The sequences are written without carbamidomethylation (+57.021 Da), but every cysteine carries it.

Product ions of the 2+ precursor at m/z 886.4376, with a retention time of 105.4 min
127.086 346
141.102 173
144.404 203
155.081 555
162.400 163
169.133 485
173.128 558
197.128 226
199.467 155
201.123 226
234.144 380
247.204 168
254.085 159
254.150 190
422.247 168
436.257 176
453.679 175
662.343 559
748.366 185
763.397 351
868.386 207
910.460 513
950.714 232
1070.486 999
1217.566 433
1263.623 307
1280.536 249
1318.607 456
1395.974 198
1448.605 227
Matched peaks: internal GP-CO 127.09; internal GP 155.08; internal PV-CO 169.13; a2 173.13; internal PV 197.13; b2 201.12; y2 234.14; internal GPV 254.15; b5-H2O 436.26; y7 662.34; y8 763.40; y9 910.46; y10 1070.49; y11 1217.57; y12 1318.61
Interpretation: SIGPVTFCFTGTGNVSK - 0.99
Mods: only the fixed ones | Intensity explained: 68% | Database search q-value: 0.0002 | Taxon: Sparus aurata | Neutral mass: 1770.861 Da

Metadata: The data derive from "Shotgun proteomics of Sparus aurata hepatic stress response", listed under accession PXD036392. The sample originates from Sparus aurata. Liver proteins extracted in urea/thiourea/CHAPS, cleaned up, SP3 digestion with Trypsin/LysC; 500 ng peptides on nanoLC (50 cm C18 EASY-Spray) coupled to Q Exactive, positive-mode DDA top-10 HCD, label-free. Conditions of this sample: material: liver; trial: net handling; time: 45 days. Digestion of the proteins employed trypsin. Spectrometer: Q Exactive.